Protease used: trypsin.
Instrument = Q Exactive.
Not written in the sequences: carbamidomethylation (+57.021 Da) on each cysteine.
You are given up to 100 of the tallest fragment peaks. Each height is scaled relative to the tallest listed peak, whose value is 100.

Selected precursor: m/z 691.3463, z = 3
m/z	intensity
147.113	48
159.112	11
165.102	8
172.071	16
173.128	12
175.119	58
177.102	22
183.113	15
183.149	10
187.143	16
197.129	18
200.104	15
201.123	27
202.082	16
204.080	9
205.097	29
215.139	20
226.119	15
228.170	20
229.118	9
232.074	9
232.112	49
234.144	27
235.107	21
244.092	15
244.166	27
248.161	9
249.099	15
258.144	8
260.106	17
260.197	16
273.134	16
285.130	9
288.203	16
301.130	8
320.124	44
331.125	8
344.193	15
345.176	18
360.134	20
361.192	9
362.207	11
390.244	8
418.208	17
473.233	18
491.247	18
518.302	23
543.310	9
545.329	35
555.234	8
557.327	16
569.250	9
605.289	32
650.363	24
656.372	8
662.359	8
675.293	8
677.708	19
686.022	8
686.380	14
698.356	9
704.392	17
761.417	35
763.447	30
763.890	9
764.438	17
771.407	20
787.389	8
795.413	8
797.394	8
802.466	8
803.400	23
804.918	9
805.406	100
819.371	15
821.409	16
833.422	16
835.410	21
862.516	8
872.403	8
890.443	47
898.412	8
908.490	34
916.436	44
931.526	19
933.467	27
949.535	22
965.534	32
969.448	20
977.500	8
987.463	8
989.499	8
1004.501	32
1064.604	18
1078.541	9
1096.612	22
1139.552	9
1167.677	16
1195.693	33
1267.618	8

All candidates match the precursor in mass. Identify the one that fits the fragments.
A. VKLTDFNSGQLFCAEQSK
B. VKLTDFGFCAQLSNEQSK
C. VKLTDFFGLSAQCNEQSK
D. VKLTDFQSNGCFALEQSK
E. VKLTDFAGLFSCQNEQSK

B, namely VKLTDFGFCAQLSNEQSK. b and y ions matched in the spectrum: 7 for A, 15 for B, 9 for C, 7 for D and 8 for E.

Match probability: 0.90
Assignments: 147.113 [y1] | 234.144 [y2] | 362.207 [y3] | 491.247 [y4] | 605.289 [y5] | 805.406 [y7] | 933.467 [y8] | 1004.501 [y9] | 228.170 [b2] | 557.327 [b5] | 704.392 [b6] | 761.417 [b7] | 908.490 [b8] | 1139.552 [b10] | 1267.618 [b11] | 344.193 [y3-H2O] | 345.176 [y3-NH3] | 473.233 [y4-H2O] | 675.293 [y6-NH3] | 787.389 [y7-H2O] | 916.436 [y8-NH3] | 987.463 [y9-NH3] | 686.380 [b6-H2O] | 320.124 [internal-DFG] | 331.125 [internal-SNE] | 360.134 [internal-CAQ]